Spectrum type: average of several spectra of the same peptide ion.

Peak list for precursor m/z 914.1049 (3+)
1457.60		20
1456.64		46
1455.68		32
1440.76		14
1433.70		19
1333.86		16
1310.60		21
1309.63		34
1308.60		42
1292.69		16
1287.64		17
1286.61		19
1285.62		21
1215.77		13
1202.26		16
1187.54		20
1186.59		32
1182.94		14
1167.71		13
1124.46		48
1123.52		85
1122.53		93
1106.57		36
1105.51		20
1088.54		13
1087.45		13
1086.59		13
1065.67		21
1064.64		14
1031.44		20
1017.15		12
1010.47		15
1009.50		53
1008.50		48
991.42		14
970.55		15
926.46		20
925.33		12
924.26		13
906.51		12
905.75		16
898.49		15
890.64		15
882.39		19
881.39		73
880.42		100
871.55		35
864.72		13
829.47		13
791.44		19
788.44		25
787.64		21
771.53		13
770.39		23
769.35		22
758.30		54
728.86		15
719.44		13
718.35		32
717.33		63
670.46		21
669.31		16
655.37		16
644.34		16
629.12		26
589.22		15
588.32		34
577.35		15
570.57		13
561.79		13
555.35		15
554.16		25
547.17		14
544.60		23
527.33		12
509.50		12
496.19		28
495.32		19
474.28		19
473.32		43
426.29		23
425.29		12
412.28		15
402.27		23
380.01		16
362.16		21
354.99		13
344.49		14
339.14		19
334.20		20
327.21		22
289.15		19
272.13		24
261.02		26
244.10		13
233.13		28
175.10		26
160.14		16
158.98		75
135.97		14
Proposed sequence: FITPDNVQN[Deamidated]GVVFWNQYEDALNR - likely; FITPDNVQNGVVFWN[Deamidated]QYEDALNR - unlikely; FITPDN[Deamidated]VQNGVVFWNQYEDALNR - unlikely
The peaks do not settle the modification site.
Protein match: Membrane-bound lytic murein transglycosylase B (mltB, P41052)
Location: 121-143
Species: Escherichia coli
Annotated peaks (best match):
| m/z | ion |
|---|---|
| 135.97 | immonium Y |
| 158.98 | immonium W |
| 175.10 | y1 |
| 233.13 | a2 |
| 272.13 | y2-NH3 |
| 289.15 | y2 |
| 334.20 | a3 |
| 362.16 | b3 |
| 402.27 | y3 |
| 473.32 | y4 |
| 561.79 | y9++ |
| 588.32 | y5 |
| 589.22 | y5 13C |
| 717.33 | y6 |
| 718.35 | y6 13C |
| 770.39 | b7-NH3 |
| 771.53 | b7-NH3 13C |
| 880.42 | y7 |
| 881.39 | y7 13C |
| 898.49 | b8-NH3 |
| 991.42 | y8-NH3 |
| 1008.50 | y8 |
| 1087.45 | b10 |
| 1105.51 | y9-NH3 |
| 1122.53 | y9 |
| 1186.59 | b11 |
| 1187.54 | b11 13C |
| 1285.62 | b12 |
| 1286.61 | b12 13C |
| 1308.60 | y10 |
| 1309.63 | y10 13C |
| 1455.68 | y11 |

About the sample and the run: Taxonomy: Escherichia coli. The method of fragmentation was HCD. Fragment masses are of low resolution, good to about 0.5 m/z.